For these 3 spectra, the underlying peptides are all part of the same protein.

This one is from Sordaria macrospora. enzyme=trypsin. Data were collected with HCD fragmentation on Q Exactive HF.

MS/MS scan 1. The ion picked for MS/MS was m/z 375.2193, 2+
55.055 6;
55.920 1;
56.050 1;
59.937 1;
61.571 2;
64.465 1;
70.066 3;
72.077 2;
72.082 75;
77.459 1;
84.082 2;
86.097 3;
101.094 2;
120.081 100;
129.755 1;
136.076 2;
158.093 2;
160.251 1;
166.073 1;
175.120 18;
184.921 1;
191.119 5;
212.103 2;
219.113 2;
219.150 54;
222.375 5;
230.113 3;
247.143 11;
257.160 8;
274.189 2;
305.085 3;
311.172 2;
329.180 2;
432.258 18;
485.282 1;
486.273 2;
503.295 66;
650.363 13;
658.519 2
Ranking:
#1 VFAGTVR, almost certain
Assigned peaks: 72.082 -> immonium V, 120.081 -> immonium F, 158.093 -> y1-NH3, 175.120 -> y1, 191.119 -> internal-FA-CO, 212.103 -> internal-AGT-H2O, 219.113 -> internal-FA, 219.150 -> a2, 230.113 -> internal-AGT, 247.143 -> b2, 257.160 -> y2-NH3, 274.189 -> y2, 432.258 -> y4, 485.282 -> y5-H2O, 486.273 -> y5-NH3, 503.295 -> y5, 650.363 -> y6

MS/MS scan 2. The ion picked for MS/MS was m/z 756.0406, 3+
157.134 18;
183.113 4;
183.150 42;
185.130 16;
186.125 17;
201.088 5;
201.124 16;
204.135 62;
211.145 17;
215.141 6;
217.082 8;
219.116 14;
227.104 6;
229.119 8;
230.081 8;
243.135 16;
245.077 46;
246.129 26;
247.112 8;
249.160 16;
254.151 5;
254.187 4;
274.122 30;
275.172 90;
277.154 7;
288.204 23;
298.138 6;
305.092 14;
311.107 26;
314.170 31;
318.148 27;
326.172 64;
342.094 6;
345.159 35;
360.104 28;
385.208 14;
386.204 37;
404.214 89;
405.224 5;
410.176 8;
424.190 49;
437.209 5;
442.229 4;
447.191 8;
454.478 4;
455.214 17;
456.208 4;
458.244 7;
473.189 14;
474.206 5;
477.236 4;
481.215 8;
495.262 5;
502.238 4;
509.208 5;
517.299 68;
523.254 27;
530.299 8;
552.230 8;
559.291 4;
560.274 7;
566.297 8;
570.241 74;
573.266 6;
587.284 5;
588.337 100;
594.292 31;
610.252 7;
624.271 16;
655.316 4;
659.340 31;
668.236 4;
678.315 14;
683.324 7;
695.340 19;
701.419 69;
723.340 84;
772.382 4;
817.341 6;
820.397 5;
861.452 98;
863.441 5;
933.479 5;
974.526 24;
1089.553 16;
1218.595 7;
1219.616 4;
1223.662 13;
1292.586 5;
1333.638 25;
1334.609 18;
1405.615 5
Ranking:
#1 LYM[Oxidation]VAEPLDEDLC[Carbamidomethyl]LAIEAGK, almost certain
Assigned peaks: 157.134 -> internal-LA-CO, 183.150 -> internal-PL-CO, 185.130 -> internal-LA, 186.125 -> y2-H2O, 201.088 -> internal-AE, 201.124 -> internal-LD-CO, 204.135 -> y2, 211.145 -> internal-PL, 215.141 -> internal-IE-CO, 217.082 -> internal-DE-CO, 219.116 -> internal-M[Oxidation]V-CO, 227.104 -> internal-EP, 229.119 -> internal-LD, 243.135 -> internal-IE, 245.077 -> internal-DE, 246.129 -> internal-LC[Carbamidomethyl]-CO, 247.112 -> internal-M[Oxidation]V, 249.160 -> a2, 274.122 -> internal-LC[Carbamidomethyl], 275.172 -> y3, 277.154 -> b2, 298.138 -> internal-AEP, 311.107 -> internal-YM[Oxidation], 314.170 -> internal-AIE, 318.148 -> internal-M[Oxidation]VA, 326.172 -> internal-PLD, 342.094 -> internal-DED-H2O, 345.159 -> internal-C[Carbamidomethyl]LA, 360.104 -> internal-DED, 385.208 -> internal-AIEA, 386.204 -> y4-H2O, 404.214 -> y4, 410.176 -> internal-YM[Oxidation]V, 424.190 -> b3, 447.191 -> internal-M[Oxidation]VAE, 455.214 -> internal-EPLD, 458.244 -> internal-LC[Carbamidomethyl]LA, 473.189 -> internal-LDED, 481.215 -> internal-YM[Oxidation]VA, 495.262 -> a4, 517.299 -> y5, 523.254 -> b4, 530.299 -> b5-CH4SO, 566.297 -> a5, 570.241 -> internal-PLDED, 588.337 -> y6, 594.292 -> b5, 659.340 -> b6-CH4SO, 683.324 -> internal-PLDEDL, 695.340 -> a6, 701.419 -> y7, 723.340 -> b6, 772.382 -> y14++, 820.397 -> b7, 861.452 -> y8, 933.479 -> b8, 974.526 -> y9, 1089.553 -> y10, 1218.595 -> y11, 1292.586 -> b11, 1333.638 -> y12

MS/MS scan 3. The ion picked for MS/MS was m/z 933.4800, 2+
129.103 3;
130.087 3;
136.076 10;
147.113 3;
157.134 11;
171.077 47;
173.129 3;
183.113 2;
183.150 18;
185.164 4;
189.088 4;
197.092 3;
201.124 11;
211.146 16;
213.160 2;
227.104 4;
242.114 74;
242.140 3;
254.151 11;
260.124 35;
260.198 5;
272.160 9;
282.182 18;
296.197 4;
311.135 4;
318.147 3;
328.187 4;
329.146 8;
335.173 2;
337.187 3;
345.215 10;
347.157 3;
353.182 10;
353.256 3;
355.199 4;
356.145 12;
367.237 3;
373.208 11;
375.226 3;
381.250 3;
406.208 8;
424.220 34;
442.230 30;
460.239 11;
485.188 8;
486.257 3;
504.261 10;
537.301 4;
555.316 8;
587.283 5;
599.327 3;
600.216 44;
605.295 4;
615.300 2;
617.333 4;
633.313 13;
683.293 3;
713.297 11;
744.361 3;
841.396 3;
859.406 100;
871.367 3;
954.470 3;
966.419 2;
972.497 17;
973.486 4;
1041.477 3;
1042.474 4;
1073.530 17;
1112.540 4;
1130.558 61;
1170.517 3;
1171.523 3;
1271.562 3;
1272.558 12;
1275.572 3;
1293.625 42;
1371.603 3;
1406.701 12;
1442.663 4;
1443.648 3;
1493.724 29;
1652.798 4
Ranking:
#1 STAISLYGTLPEEEDIK, almost certain
Assigned peaks: 129.103 -> y1-H2O, 130.087 -> y1-NH3, 136.076 -> immonium Y, 147.113 -> y1, 171.077 -> b2-H2O, 173.129 -> internal-IS-CO, 183.113 -> internal-IS-H2O, 183.150 -> internal-LP-CO, 189.088 -> b2, 201.124 -> internal-IS, 211.146 -> internal-LP, 227.104 -> internal-PE, 242.114 -> b3-H2O, 254.151 -> internal-AIS-H2O, 260.124 -> b3, 260.198 -> y2, 272.160 -> internal-AIS, 345.215 -> a4, 355.199 -> b4-H2O, 356.145 -> internal-PEE, 373.208 -> b4, 375.226 -> y3, 442.230 -> b5-H2O, 460.239 -> b5, 485.188 -> internal-PEEE, 486.257 -> y4-H2O, 504.261 -> y4, 555.316 -> b6-H2O, 600.216 -> internal-PEEED, 615.300 -> y5-H2O, 633.313 -> y5, 713.297 -> internal-PEEEDI, 841.396 -> y7-H2O, 859.406 -> y7, 954.470 -> y8-H2O, 972.497 -> y8, 1073.530 -> y9, 1112.540 -> y10-H2O, 1130.558 -> y10, 1293.625 -> y11, 1406.701 -> y12, 1493.724 -> y13

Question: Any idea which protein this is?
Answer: Elongation factor 2 (SMACR_00852, A0A8S9A7J5).

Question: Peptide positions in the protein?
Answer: STAISLYGTLPEEEDIK (72-88), VFAGTVR (401-407), LYMVAEPLDEDLCLAIEAGK (587-606).

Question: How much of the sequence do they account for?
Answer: Of 844 residues, they cover 44 (5%).